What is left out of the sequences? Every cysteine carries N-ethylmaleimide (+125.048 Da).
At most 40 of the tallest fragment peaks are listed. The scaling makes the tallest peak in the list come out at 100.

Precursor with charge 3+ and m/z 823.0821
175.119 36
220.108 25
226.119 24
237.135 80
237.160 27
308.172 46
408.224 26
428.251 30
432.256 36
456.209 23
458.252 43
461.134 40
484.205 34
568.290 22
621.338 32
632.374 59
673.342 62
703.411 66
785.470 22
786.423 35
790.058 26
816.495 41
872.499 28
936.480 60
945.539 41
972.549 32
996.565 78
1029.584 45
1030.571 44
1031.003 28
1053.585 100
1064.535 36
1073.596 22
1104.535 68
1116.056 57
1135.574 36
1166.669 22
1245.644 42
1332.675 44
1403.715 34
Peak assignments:
* 786.42 = y6
* 1031.00 = y16^2
* 1116.06 = y18^2
* 790.06 = y19^3
* 237.14 = b2
* 308.17 = b3
* 1135.57 = b10-H2O
* 568.29 = b10-H2O^2
Putative peptide: VHAVAFDWINDHLYWTSHKK (0.60); anything else (0.40)

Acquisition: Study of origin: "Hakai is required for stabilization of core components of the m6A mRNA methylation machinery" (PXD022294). Organism(s): Drosophila melanogaster. Conditions of this sample: strain: S2R+; material: cells; genotype: control knockdown (lacZ dsRNA). The proteins were cleaved with trypsin. The instrument in this experiment was Q Exactive Plus; ions were fragmented by HCD.